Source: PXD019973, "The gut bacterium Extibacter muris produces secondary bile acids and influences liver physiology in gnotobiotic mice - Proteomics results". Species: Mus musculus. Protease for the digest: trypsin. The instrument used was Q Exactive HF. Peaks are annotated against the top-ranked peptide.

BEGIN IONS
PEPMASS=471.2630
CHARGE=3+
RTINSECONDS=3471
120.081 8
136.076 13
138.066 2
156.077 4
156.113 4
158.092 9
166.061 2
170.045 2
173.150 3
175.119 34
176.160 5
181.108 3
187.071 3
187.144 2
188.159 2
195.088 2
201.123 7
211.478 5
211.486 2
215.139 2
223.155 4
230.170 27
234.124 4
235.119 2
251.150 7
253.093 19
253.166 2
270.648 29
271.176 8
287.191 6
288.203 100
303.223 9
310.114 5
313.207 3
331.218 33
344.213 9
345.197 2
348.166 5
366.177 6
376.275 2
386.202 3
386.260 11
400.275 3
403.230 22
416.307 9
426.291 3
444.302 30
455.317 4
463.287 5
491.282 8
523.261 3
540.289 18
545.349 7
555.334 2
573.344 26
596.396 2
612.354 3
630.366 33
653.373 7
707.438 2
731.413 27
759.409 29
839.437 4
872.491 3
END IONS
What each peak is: {"175.119": "y1", "288.203": "y2", "403.230": "y3", "540.289": "y4", "270.648": "y4²⁺", "653.373": "y5", "839.437": "y7", "331.218": "b1", "444.302": "b2", "573.344": "b3", "630.366": "b4", "759.409": "b5", "872.491": "b6", "158.092": "y1-NH3", "271.176": "y2-NH3", "386.202": "y3-NH3", "523.261": "y4-NH3", "426.291": "b2-H2O", "555.334": "b3-H2O", "612.354": "b4-H2O", "303.223": "a1", "416.307": "a2", "545.349": "a3", "731.413": "a5", "187.071": "internal EG", "223.155": "internal LH-CO", "251.150": "internal LH", "253.093": "internal HD", "366.177": "internal LHD", "230.170": "tag ion"}
Top hit: [TMT6plex]-TLEGELHDLR
Match confidence: 99%
Monoisotopic mass: 1410.7670 Da
Mass error: +0.1 ppm
Bonds covered: 9 of 9
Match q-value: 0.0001
Protein match: Prelamin-A/C (Lmna, P48678)
Position in protein: 157-166
Neutral mass: 1410.767 Da
Residues whose order the peaks leave open: none